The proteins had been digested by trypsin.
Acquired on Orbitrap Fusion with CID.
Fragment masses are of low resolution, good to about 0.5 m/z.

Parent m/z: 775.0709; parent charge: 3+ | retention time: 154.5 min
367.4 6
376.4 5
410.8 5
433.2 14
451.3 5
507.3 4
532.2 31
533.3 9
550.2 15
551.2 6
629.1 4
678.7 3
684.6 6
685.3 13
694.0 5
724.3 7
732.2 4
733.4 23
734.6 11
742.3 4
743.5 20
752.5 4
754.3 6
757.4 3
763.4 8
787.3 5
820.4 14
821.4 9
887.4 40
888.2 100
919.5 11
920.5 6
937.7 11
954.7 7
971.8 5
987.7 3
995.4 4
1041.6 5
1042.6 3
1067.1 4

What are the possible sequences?
(+42.01)-SYGTVPSDEVITIVSPEMK(+229.16)
Certainty: near certain, 99%

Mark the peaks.
376.4 y(1), 507.3 y(2), 733.4 y(4), 820.4 y(5), 410.8 y(5)²⁺, 919.5 y(6), 887.4 y(14)²⁺, 987.7 y(16)²⁺, 451.3 b(4), 550.2 b(5), 752.5 b(14)²⁺, 433.2 b(4)-H2O, 532.2 b(5)-H2O, 694.0 b(13)-H2O²⁺, 743.5 b(14)-H2O²⁺, 533.3 b(5)-H2O 13C, 551.2 b(5) 13C, 821.4 y(5) 13C, 920.5 y(6) 13C